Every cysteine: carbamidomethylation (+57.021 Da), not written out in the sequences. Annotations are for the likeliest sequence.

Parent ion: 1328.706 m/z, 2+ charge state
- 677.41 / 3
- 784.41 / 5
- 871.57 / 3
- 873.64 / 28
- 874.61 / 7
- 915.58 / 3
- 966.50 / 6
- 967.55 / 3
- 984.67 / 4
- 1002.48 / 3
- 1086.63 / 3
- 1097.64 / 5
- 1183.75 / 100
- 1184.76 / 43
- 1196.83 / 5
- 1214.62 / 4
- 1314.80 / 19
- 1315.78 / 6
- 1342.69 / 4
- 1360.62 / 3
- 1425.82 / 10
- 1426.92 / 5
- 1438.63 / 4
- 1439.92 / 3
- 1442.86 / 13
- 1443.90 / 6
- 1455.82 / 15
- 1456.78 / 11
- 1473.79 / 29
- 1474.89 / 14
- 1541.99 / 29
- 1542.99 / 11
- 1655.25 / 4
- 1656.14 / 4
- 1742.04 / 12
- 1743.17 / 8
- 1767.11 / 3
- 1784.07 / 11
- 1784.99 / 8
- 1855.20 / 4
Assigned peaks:
677.41 y7+
873.64 y9+ +PV
1086.63 y12+ +GGV
1183.75 y13+ +P
1314.80 y14+ +M
1442.86 y15+ +Q
1541.99 y16+ +V
1742.04 y18+ +SI
871.57 y18++
1855.20 y19+ +L
915.58 b9+
1002.48 b10+ +S
1214.62 b12+ +IV
1342.69 b13+ +Q
1473.79 b14+ +M
1784.07 b18+
1425.82 y15-NH3+
784.41 b8-H2O+
1097.64 b11-H2O+
1196.83 b12-H2O+
1455.82 b14-H2O+
1767.11 b18-NH3+
874.61 y9+ isotope
1184.76 y13+ isotope
1315.78 y14+ isotope
1426.92 y15-NH3+ isotope
1443.90 y15+ isotope
1474.89 b14+ isotope
1542.99 y16+ isotope
1743.17 y18+ isotope
1784.99 b18+ isotope
Possible identities:
  ALNGMDSLLSIVQMPGGVPVATTSIGK (90%)
Theoretical neutral mass: 2655.3976 Da; Source protein: N5-carboxyaminoimidazole ribonucleotide mutase (purE, P12044); Position in protein: 92-118; Species: Bacillus subtilis; Precursor neutral mass: 2655.397 Da; Residues the ladder does not order: A1-L8, G16-V18, P19-V20, A21-K27

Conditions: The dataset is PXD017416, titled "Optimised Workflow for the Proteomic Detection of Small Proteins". The origin of the sample is Bacillus subtilis subsp. subtilis str. 168. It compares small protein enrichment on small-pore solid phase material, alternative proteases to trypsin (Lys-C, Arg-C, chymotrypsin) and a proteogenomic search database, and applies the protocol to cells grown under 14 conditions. Sample details: strain: 168 trp+; material: cells (intracellular proteins); extract: Lys-C digest; method: LTQ Orbitrap Elite, CID. The protease here was trypsin. Fragmentation type: CID. Fragment tolerance: 0.5 m/z.